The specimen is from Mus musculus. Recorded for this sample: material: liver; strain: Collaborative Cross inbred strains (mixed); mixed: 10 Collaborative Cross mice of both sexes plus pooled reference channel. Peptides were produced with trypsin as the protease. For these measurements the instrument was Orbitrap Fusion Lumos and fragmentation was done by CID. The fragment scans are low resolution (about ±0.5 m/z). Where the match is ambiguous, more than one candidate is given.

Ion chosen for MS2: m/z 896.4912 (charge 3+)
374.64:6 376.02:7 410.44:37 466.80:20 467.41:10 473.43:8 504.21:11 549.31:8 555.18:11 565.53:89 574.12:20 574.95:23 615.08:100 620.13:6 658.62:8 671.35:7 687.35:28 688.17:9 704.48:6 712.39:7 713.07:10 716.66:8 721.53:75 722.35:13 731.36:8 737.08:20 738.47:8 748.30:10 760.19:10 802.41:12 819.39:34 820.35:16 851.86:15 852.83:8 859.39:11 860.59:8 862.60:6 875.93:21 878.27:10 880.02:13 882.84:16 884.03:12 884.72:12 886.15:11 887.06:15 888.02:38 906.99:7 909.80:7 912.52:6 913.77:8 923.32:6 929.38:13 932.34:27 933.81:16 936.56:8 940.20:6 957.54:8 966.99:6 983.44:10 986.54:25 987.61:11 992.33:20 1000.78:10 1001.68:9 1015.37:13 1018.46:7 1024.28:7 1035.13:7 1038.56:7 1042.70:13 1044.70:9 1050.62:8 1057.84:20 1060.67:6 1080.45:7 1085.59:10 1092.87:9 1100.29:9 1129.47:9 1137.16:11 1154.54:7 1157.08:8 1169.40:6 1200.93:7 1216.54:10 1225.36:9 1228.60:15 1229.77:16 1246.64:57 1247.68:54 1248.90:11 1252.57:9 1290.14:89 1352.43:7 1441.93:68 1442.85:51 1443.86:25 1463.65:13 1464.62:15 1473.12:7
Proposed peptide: [TMT6plex]-ATFAQALQSVPETQVSILDNGLR (confidence 0.99)
Chemical formula: C115[13C]4H196N31[15N]O38; Precursor mass error: +0.9 ppm; Matched intensity: 28%; Backbone bonds with an ion: 10 of 22; Taxon: Mus musculus; Residues whose order the peaks leave open: A1-F3, A4-Q5, S9-V10, P11-E12, T13-Q14, V15-I17, D19-R23
Fragment ions: 549.31 [b3] | 687.35 [y6] | 688.17 [y6 iso1] | 712.39 [y13-H2O++] | 721.53 [y13++] | 731.36 [b5-NH3] | 737.08 [b12++] | 748.30 [b5] | 802.41 [b6-NH3] | 819.39 [b6] | 820.35 [b6 iso1] | 851.86 [b14++] | 878.27 [y16++] | 932.34 [b7] | 986.54 [y9] | 987.61 [y9 iso1] | 1057.84 [b18++] | 1060.67 [b8] | 1228.60 [b10-H2O] | 1246.64 [b10] | 1247.68 [b10 iso1]